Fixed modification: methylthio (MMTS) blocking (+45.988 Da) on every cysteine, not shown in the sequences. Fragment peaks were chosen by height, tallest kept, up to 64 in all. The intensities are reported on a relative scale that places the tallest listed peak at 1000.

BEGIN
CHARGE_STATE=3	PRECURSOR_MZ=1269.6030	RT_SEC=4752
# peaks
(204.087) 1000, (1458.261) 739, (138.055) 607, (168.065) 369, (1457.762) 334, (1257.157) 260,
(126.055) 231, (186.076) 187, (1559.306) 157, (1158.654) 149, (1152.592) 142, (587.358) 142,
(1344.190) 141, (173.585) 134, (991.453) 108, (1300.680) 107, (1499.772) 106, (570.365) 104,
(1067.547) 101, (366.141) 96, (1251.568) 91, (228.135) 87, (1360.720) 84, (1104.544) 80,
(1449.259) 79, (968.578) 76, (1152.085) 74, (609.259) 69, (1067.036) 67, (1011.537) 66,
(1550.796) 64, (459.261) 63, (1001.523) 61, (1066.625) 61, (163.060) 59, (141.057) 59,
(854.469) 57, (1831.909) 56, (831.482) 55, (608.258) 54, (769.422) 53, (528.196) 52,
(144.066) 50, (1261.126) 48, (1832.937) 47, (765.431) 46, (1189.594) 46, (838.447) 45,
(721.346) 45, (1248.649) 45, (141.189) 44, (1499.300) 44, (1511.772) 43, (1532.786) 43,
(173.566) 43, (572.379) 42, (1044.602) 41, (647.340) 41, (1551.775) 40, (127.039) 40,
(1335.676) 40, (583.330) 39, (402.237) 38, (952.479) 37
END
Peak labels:
  587.358 y5
  831.482 y7 +PF
  1044.602 y9 +GR
  1158.654 y10 +N
  1360.720 y12 +SD
  1831.909 y16
  1001.523 y18 2+ +AV
  1067.036 y19 2+ +M
  1152.085 y21 2+ +GL
  1257.157 y23 2+ +PL
  1300.680 y24 2+ +S
  1344.190 y25 2+ +S
  228.135 b2 +NL
  1248.649 y23-NH3 2+
  1335.676 y25-NH3 2+
  138.055 HexNAc fragment
  144.066 HexNAc fragment
  168.065 HexNAc-2H2O
  186.076 HexNAc-H2O
  204.087 HexNAc
  366.141 HexHexNAc
  528.196 Hex2HexNAc
  1457.762 Y0 2+
  1559.306 Y1 2+
  583.330 internal PLGLMA
  1152.592 y21 2+ M+1
  1458.261 Y0 2+ M+1
Proposed peptides:
1. N[Glycan:HexNAc2Hex3]LSSPLGLMAVNEEVSDNGRPFPPFVK	highly likely, 90%
Modified residues: an N-glycan of composition HexNAc2Hex3 on N1 | Formula: C164H260N36O65S | Precursor mass error: +0.1 ppm | Bond coverage: 12 of 26 | Protein's organism: Mus musculus | Observed mass: 3805.787 Da

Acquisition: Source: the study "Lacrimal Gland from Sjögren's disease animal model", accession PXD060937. The sample material stems from Mus musculus. Lacrimal glands lysed in 8 M urea buffer, sonicated; 200 µg protein digested with trypsin/Lys-C on S-Trap; nanoLC (C18, 120 min gradient) on Orbitrap Fusion, DDA top-20 HCD, label-free quantitation. Digest: trypsin. The spectra come from Orbitrap Fusion ETD, and fragmentation was by HCD.